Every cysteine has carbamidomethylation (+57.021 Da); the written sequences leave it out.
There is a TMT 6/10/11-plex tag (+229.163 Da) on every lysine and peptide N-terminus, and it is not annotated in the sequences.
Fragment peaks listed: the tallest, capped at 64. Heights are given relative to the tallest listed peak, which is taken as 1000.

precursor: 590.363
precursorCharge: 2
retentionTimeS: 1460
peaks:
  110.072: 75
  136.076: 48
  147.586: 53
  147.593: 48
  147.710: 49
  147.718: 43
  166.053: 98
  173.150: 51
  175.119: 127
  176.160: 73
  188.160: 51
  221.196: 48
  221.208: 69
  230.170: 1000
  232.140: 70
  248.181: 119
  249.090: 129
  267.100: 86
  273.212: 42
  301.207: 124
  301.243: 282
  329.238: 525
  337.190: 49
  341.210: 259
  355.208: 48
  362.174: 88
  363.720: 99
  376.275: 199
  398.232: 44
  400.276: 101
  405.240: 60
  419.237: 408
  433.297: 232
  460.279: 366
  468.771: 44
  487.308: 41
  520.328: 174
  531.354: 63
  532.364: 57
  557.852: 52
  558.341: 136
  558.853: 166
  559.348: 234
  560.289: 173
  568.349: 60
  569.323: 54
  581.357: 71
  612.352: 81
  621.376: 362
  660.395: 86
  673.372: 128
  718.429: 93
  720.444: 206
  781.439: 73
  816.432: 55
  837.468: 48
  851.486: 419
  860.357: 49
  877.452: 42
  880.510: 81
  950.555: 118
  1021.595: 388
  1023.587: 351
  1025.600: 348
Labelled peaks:
- 230.170: tag ion
- 301.243: a1
- 329.238: b1
- 376.275: y1
- 433.297: y2
- 460.279: b2
- 520.328: y3
- 531.354: a3
- 559.348: b3
- 581.357: prec-H2O^2
- 621.376: y4
- 660.395: b4
- 720.444: y5
- 851.486: y6
Match: VMVTSGK (0.99)
Mods: only the fixed ones; Formula: C46[13C]8H96N10[15N]2O14S; Calculated mass: 1178.7099 Da; From protein: Large ribosomal subunit protein uL24 (rplX, A0A6P1ZGQ6); Residues: 12-18; Measured neutral mass: 1178.711 Da; Order not shown by the fragments: none

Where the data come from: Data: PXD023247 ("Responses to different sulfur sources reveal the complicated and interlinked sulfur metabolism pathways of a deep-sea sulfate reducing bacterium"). The specimen is from Oceanidesulfovibrio marinus. Enzymatic digestion was performed using trypsin. Instrument used: Q Exactive Plus. Fragmentation used: HCD.